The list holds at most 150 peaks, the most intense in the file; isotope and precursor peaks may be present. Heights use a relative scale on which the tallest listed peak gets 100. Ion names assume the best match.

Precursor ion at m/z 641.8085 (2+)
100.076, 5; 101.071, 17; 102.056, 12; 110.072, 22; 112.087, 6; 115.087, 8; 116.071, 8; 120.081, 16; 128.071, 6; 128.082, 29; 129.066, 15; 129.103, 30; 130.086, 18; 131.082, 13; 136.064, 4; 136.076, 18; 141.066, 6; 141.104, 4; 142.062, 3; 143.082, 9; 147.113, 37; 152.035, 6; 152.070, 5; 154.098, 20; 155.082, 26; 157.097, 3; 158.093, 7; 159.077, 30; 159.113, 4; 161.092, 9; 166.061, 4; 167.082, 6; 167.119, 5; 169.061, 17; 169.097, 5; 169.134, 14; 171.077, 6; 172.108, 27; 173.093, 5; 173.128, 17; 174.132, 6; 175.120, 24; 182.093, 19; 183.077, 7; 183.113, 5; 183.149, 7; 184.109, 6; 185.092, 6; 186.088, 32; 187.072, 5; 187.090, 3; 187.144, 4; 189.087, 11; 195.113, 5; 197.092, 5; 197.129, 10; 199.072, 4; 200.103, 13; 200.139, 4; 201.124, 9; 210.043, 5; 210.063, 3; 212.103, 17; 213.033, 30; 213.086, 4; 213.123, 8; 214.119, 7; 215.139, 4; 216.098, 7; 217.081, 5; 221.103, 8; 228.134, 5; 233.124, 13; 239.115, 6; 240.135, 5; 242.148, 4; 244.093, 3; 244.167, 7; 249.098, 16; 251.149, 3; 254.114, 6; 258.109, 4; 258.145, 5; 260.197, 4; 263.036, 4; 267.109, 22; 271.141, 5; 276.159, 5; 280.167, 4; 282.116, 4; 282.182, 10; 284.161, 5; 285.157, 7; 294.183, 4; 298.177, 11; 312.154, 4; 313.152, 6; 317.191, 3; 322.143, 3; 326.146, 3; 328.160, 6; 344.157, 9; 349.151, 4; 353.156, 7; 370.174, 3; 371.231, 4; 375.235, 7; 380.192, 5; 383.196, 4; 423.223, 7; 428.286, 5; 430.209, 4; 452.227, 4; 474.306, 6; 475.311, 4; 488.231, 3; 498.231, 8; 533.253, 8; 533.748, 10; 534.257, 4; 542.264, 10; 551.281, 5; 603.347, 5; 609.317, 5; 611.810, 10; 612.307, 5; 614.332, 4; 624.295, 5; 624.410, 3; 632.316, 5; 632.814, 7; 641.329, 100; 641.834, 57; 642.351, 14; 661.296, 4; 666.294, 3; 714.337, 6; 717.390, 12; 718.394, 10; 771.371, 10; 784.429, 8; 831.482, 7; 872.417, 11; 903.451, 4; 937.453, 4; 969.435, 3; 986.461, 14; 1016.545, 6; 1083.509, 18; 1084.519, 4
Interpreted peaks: 147.113: y1; 129.103: y1-H2O; 172.108: a2; 182.093: b2-H2O; 130.086: y1-NH3; 1083.509: y9; 136.076: imm. Y; 101.071: a1; 120.081: imm. F; 986.461: y8; 200.103: b2; 102.056: imm. E; 872.417: y7; 771.371: y6; 542.264: y9(2+); 533.748: y9-NH3(2+); 533.253: y9-H2O(2+); 632.814: precursor-H2O(2+); 183.077: b2-NH3; 423.223: y3; 313.152: internal PNT; 714.337: y5; 276.159: y2; 258.145: y2-H2O; 551.281: y4; 1084.519: y9 13C; 661.296: internal PNTGYQ; 349.151: internal GYQ; 370.174: internal PNTG; 969.435: y8-NH3; 322.143: internal TGY
Sequence: QAPNTGYQFEK (0.99)
Molecular formula: C57H83N15O19
Matched intensity: 25%
Backbone bonds with an ion: 9 of 10
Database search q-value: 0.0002
Protein: Large ribosomal subunit protein uL18m (mrpl-18, P34378)
Position in protein: 23-33
Organism: Caenorhabditis elegans
Observed mass: 1281.602 Da
Stretches of unproven order: Q1-A2

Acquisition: The study's record names Caenorhabditis elegans and Homo sapiens. Proteins were proteolysed with trypsin. Mass spectrometer Q Exactive HF, fragmentation HCD.